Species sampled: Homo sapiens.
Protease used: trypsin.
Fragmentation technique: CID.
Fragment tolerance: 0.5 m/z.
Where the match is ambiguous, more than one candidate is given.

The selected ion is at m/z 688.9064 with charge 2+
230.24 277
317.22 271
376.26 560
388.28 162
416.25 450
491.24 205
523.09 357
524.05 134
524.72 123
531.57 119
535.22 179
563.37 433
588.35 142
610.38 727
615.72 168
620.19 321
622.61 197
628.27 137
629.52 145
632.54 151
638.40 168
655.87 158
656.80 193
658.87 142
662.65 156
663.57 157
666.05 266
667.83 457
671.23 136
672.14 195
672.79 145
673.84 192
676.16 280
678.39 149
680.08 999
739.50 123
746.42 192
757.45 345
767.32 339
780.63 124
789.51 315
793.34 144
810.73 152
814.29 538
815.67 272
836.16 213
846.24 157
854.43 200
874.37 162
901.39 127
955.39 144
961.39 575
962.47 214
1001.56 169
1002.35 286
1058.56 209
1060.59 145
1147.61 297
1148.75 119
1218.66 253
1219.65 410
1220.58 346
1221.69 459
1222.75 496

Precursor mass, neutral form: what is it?
1375.798 Da, where the mass equals 2 times (m/z − 1.00728).

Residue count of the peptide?
Residues: 8.

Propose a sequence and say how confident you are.
[TMT6plex]-SVFGFSFK[TMT6plex]
Match confidence: very strong

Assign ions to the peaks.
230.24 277 unknown
317.22 271 b1
376.26 560 y1
388.28 162 a2
416.25 450 b2
491.24 205 unknown
523.09 357 y2
524.05 134 y2 isotope
524.72 123 unknown
531.57 119 unknown
535.22 179 a3
563.37 433 b3
588.35 142 unknown
610.38 727 y3
615.72 168 unknown
620.19 321 b4
622.61 197 unknown
628.27 137 unknown
629.52 145 unknown
632.54 151 unknown
638.40 168 unknown
655.87 158 unknown
656.80 193 unknown
658.87 142 unknown
662.65 156 unknown
663.57 157 unknown
666.05 266 unknown
667.83 457 unknown
671.23 136 unknown
672.14 195 unknown
672.79 145 unknown
673.84 192 unknown
676.16 280 unknown
678.39 149 unknown
680.08 999 precursor-H2O^2+
739.50 123 y4-H2O or a5
746.42 192 unknown
757.45 345 y4
767.32 339 b5
780.63 124 unknown
789.51 315 unknown
793.34 144 unknown
810.73 152 unknown
814.29 538 y5
815.67 272 unknown
836.16 213 unknown
846.24 157 unknown
854.43 200 b6
874.37 162 unknown
901.39 127 unknown
955.39 144 unknown
961.39 575 y6
962.47 214 y6 isotope
1001.56 169 b7
1002.35 286 unknown
1058.56 209 unknown
1060.59 145 y7
1147.61 297 unknown
1148.75 119 unknown
1218.66 253 unknown
1219.65 410 unknown
1220.58 346 unknown
1221.69 459 unknown
1222.75 496 unknown

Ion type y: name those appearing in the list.
y1, y2, y3, y4, y5, y6 and y7.

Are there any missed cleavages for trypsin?
Count: 0.